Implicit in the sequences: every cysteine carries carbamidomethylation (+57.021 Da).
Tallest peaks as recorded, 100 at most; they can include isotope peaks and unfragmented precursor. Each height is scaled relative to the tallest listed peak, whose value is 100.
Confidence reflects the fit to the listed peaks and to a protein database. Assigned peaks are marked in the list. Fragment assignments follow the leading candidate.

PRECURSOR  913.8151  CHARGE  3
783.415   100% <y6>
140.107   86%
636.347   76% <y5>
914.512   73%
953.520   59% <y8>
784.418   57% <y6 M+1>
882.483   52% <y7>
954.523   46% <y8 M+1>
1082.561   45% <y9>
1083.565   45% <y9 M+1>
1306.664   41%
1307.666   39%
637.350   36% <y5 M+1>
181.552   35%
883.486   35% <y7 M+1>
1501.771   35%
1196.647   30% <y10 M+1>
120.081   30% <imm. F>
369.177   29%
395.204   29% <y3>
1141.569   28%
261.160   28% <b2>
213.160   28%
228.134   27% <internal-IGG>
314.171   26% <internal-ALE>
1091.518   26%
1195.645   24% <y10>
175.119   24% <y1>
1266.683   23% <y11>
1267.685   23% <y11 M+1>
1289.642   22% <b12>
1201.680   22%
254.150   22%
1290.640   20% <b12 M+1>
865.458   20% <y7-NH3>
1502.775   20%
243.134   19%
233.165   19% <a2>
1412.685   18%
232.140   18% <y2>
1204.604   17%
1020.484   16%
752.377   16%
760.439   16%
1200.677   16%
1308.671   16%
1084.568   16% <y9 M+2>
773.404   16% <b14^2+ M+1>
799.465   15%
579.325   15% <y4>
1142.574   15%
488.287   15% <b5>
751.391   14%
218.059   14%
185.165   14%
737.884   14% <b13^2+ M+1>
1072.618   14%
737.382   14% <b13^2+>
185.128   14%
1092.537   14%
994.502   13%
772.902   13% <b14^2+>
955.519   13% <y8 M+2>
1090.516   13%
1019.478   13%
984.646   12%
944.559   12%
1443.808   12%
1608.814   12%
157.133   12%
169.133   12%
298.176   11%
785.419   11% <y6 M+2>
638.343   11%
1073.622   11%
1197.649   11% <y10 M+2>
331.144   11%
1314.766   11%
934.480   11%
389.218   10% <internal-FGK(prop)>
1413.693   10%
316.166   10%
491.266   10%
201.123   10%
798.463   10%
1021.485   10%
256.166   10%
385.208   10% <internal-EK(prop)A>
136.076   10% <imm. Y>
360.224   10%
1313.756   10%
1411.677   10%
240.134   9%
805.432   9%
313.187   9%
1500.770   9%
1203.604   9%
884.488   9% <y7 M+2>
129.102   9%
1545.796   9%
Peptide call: LFIGGLNTETNEK(prop)ALEAVFGK(prop)YGR [good]
Modified residues: propionylation on K13 and propionylation on K21
Molecular formula: C125H195N31O38
Calculated mass: 2738.4279 Da
Mass error: -1.6 ppm
Matched intensity: 50%
Source protein: RNA-binding motif protein, X chromosome (RBMX, P38159)
Protein positions: 10-33
Organism: Homo sapiens
Order not shown by the fragments: L1-F2, I3-G5, L6-E12

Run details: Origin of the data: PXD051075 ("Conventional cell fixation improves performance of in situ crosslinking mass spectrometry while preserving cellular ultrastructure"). Organisms in this study: Escherichia coli and Homo sapiens. Experimental condition: strain: A549; material: cells; treatment: 4% formaldehyde fixation; dose: 1 mM labeling reagent; time: 30 min labeling; medium: Ham's F-12K with 10% FBS. The peptides come from proteins digested with trypsin. Data were collected with HCD fragmentation on Orbitrap Eclipse.